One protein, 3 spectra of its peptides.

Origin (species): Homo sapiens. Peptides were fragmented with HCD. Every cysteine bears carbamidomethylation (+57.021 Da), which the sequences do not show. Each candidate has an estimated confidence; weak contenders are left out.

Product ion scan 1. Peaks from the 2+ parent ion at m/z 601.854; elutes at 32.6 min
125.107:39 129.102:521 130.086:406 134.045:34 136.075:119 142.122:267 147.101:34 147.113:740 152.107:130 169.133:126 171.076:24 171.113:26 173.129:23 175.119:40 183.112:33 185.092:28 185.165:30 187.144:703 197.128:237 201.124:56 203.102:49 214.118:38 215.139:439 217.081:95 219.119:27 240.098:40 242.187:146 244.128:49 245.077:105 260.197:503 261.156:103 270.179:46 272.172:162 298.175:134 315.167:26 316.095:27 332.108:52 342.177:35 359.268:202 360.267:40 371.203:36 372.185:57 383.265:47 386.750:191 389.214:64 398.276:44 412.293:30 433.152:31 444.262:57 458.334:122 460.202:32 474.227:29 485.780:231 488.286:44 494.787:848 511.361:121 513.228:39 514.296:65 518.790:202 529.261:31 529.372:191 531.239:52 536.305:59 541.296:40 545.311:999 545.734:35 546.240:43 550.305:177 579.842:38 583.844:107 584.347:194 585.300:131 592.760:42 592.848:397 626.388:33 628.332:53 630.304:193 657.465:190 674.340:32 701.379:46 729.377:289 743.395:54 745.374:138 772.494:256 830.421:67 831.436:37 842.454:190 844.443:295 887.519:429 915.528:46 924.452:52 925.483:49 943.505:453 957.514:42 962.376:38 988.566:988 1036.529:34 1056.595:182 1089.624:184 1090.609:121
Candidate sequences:
  LTTDDKAVVLK (secure)
Ions assigned: 129.102 y1-18 | 130.086 y1-17 | 147.113 y1 | 171.113 int. AV | 185.092 int. TT-18 | 187.144 a2 | 197.128 b2-18 | 203.102 int. TT | 215.139 b2 | 217.081 int. TD | 242.187 y2-18 | 244.128 int. DK | 260.197 y2 | 270.179 int. AVV | 298.175 b3-18 | 315.167 int. DKA | 332.108 int. TDD | 359.268 y3 | 383.265 int. AVVL | 386.750 y7^2+ | 398.276 int. KAVV | 444.262 y8^2+ | 458.334 y4 | 460.202 int. TDDK | 485.780 y9-18^2+ | 494.787 y9^2+ | 529.372 y5 | 536.305 y10-18^2+ | 545.311 y10^2+ | 546.240 b5 | 592.848 precursor-18^2+ | 657.465 y6 | 674.340 b6 | 745.374 b7 | 772.494 y7 | 844.443 b8 | 887.519 y8 | 943.505 b9 | 988.566 y9 | 1056.595 b10 | 1089.624 y10

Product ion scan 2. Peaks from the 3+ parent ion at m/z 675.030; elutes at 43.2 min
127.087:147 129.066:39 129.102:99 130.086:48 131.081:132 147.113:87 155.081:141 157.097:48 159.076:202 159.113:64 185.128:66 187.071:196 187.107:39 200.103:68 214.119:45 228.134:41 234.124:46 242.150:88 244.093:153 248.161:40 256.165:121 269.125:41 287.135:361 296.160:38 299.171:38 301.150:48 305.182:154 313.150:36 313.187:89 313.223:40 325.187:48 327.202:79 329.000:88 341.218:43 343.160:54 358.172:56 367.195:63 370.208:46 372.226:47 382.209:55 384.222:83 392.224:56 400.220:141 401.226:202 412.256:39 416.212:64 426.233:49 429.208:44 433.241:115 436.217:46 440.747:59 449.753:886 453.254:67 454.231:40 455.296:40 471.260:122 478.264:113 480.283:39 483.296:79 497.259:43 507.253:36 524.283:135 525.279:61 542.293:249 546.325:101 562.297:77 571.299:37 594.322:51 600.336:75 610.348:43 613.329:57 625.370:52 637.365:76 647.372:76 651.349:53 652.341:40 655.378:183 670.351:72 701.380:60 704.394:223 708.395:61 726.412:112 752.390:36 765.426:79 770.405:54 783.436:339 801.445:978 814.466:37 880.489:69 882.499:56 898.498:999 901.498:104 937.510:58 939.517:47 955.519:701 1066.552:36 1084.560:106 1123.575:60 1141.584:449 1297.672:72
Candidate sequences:
  SAQIAALAGVGEGPPGTLQGTK (secure)
Ions assigned: 127.087 int. GP-28 | 129.066 int. AG | 129.102 y1-18 | 130.086 y1-17 | 131.081 a2 | 147.113 y1 | 155.081 int. GP | 157.097 int. GV | 159.076 b2 | 185.128 int. IA | 187.071 int. GE | 200.103 int. AQ | 214.119 int. GVG | 228.134 int. AGV | 242.150 int. QI | 244.093 int. GEG | 248.161 y2 | 256.165 int. IAA | 269.125 b3-18 | 287.135 b3 | 299.171 int. LQG | 305.182 y3 | 313.187 int. AQI | 327.202 int. AALA | 341.218 int. LAGV | 343.160 int. GVGE | 372.226 a4 | 382.209 b4-18 | 384.222 int. AQIA | 392.224 y8-18^2+ | 400.220 b4 | 401.226 y8^2+ | 416.212 y4-17 | 433.241 y4 | 440.747 y9-18^2+ | 449.753 y9^2+ | 454.231 b5-17 | 471.260 b5 | 478.264 y10^2+ | 524.283 b6-18 | 542.293 b6 | 546.325 y5 | 571.299 y12^2+ | 594.322 int. PPGTLQ | 637.365 b7-18 | 647.372 y6 | 655.378 b7 | 704.394 y7 | 726.412 b8 | 765.426 b9-18 | 783.436 b9 | 801.445 y8 | 880.489 y9-18 | 882.499 b10 | 898.498 y9 | 937.510 y10-18 | 939.517 b11 | 955.519 y10 | 1066.552 y11-18 | 1084.560 y11 | 1123.575 y12-18 | 1141.584 y12 | 1297.672 y14

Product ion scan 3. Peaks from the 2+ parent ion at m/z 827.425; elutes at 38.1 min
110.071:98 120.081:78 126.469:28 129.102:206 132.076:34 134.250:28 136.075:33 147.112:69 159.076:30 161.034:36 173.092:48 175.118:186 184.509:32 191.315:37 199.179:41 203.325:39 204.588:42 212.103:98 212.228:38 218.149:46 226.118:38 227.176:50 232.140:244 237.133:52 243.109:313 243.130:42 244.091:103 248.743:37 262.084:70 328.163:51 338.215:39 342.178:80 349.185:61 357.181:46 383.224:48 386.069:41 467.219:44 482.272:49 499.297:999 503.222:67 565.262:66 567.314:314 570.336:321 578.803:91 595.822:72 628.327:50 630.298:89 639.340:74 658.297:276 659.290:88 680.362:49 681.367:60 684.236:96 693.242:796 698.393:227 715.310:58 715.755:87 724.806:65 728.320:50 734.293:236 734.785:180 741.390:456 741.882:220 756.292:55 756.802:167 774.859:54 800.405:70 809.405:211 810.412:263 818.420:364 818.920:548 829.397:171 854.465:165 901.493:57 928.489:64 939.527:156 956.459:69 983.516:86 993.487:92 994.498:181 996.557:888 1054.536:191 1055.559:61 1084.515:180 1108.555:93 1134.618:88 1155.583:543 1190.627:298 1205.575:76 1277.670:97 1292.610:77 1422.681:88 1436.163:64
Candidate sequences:
  ATGFSGHGLQQAPGIGR (secure)
Ions assigned: 110.071 imm(H) | 120.081 imm(F) | 159.076 int. TG | 173.092 b2 | 175.118 y1 | 212.103 b3-18 | 226.118 int. APG | 232.140 y2 | 328.163 int. QQA | 482.272 y5-17 | 499.297 y5 | 503.222 b6-18 | 567.314 y11^2+ | 570.336 y6 | 595.822 y12^2+ | 630.298 a7 | 639.340 y13^2+ | 658.297 b7 | 681.367 y7-17 | 698.393 y7 | 715.310 b8 | 741.390 y15^2+ | 818.420 precursor-18^2+ | 818.920 precursor-17^2+ | 939.527 y9 | 956.459 b10 | 996.557 y10 | 1084.515 b11 | 1190.627 y12 | 1277.670 y13 | 1292.610 b14-17

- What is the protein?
  FAD-dependent oxidoreductase domain-containing protein 1 (FOXRED1, Q96CU9).

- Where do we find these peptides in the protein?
  LTTDDKAVVLK (254-264), SAQIAALAGVGEGPPGTLQGTK (295-316), ATGFSGHGLQQAPGIGR (434-450).

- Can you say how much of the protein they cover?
  Together they cover 50 out of 486 residues (10%).